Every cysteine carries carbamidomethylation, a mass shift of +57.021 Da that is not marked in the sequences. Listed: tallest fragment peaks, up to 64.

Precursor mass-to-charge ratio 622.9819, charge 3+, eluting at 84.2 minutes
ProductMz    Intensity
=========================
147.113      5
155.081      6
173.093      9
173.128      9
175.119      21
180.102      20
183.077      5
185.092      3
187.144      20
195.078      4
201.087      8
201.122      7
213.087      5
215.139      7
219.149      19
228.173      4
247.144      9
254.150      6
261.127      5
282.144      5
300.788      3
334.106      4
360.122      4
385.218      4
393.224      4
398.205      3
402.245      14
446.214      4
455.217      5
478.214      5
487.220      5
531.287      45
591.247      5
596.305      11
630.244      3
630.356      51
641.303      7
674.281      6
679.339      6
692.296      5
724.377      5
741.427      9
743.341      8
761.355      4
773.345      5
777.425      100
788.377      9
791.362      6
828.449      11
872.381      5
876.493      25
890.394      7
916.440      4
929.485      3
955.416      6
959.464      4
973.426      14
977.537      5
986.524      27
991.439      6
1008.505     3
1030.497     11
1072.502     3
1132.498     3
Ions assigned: 175.119 y1 +R | 402.245 y3 +NL | 531.287 y4 +E | 630.356 y5 +V | 777.425 y6 +F | 876.493 y7 +V | 977.537 y8 +T | 201.087 b2 +EA | 761.355 b7 | 890.394 b8 +E | 991.439 b9 +T | 385.218 y3-NH3 | 183.077 b2-H2O | 282.144 b3-H2O | 596.305 b6-H2O | 743.341 b7-H2O | 872.381 b8-H2O | 973.426 b9-H2O | 487.220 b9-H2O++ | 1072.502 b10-H2O | 173.093 a2 | 173.128 int TV-CO | 201.122 int TV | 219.149 int VF-CO | 228.173 int VK | 247.144 int VF | 334.106 int GEM(+15.99)
Hits:
* EAVKGEM(+15.99)ETVFVENLR, probability 99%
Mods: oxidation on M7
Elemental formula: C80H131N21O28S
Calculated monoisotopic mass: 1865.9193 Da
Share of listed intensity explained: 63%
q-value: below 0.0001
Neutral mass: 1865.924 Da
Order taken from the database: E1-A2, V3-M7, N14-L15

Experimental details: The specimen is from Rattus norvegicus. Sample details: strain: Sprague-Dawley; material: liver; treatment: none (standard diet alone); dose: 0 mg/kg body weight; medium: standard diet; time: 12 weeks. The protease here was trypsin. Fragmentation was carried out by HCD, with Q Exactive as the instrument.